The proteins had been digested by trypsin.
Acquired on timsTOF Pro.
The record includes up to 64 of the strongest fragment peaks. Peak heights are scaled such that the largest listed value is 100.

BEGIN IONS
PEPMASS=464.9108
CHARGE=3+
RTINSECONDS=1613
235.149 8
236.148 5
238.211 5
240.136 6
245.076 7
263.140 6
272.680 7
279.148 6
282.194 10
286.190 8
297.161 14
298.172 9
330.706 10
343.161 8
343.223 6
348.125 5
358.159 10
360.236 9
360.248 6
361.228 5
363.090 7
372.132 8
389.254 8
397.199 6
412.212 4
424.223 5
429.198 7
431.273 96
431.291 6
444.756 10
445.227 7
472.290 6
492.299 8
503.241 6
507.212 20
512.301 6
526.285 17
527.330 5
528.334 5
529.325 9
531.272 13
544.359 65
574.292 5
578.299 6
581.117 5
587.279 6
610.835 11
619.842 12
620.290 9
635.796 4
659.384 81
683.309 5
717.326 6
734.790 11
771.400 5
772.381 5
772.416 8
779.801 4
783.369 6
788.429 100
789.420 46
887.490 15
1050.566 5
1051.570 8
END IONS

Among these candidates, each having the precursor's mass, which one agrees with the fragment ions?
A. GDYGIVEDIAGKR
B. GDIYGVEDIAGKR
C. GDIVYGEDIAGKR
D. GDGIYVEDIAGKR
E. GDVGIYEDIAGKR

Option: D; peptide: GDGIYVEDIAGKR. The number of matched b and y ions is 8 for A, 8 for B, 7 for C, 10 for D and 7 for E.

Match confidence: 99%
Peak identities:
ion	m/z
y(7)	788.43
y(4)	431.27
y(6)	659.38
y(5)	544.36
internal YVED	507.21
y(8)	887.49
y(11)++	610.84
internal EDI	358.16
y(3)	360.24
y(2)-NH3	286.19
b(4)	343.16
internal ED	245.08
internal EDIA	429.20
y(5)++	272.68
b(6)-H2O	587.28
internal YV	263.14
y(7)-NH3	771.40
y(9)	1050.57
y(5)-NH3	527.33